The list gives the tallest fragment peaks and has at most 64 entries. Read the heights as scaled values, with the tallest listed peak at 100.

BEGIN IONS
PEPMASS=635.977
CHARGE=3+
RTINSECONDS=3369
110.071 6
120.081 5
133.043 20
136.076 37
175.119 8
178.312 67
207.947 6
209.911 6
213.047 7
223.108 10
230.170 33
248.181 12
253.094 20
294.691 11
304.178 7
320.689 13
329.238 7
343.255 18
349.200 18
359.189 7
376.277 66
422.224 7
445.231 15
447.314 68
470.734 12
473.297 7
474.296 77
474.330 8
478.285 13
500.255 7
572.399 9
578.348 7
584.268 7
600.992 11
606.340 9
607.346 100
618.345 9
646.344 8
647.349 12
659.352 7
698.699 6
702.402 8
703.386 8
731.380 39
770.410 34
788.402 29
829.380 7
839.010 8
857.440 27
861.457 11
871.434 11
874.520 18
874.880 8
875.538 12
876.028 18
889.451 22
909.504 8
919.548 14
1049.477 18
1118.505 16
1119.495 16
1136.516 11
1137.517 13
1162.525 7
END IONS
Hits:
1. (tmt)-IMPC(cam)GTC(cam)SYC(cam)AK(tmt) (0.99)
Mods: a TMT 6/10/11-plex tag on the N-terminus, carbamidomethylation on C4, carbamidomethylation on C7, carbamidomethylation on C10 and a TMT 6/10/11-plex tag on K12
Chemical formula: C74[13C]8H134N18[15N]2O23S4
Calculated mass: 1904.9023 Da
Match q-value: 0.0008
Observed mass: 1904.909 Da
Stretches of unproven order: P3-C4
Fragment matches: {"133.043": "imm C(cam)", "136.076": "imm Y", "230.170": "tag ion", "304.178": "y3^2", "343.255": "b1", "376.277": "y1", "447.314": "y2", "474.296": "b2", "607.346": "y3", "703.386": "a4", "731.380": "b4", "770.410": "y4", "788.402": "b5", "857.440": "y5", "861.457": "a6", "871.434": "b6-H2O", "889.451": "b6", "1049.477": "b7", "1136.516": "b8", "1137.517": "b8 13C"}

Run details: Sample origin: Arabidopsis thaliana. The sample: strain: Col-4; material: seedlings; genotype: wild type; medium: half-strength Murashige and Skoog, 1% sucrose, agar; fraction: 5. Enzyme: trypsin. MS2 spectra: HCD, acquired on Orbitrap Fusion Lumos.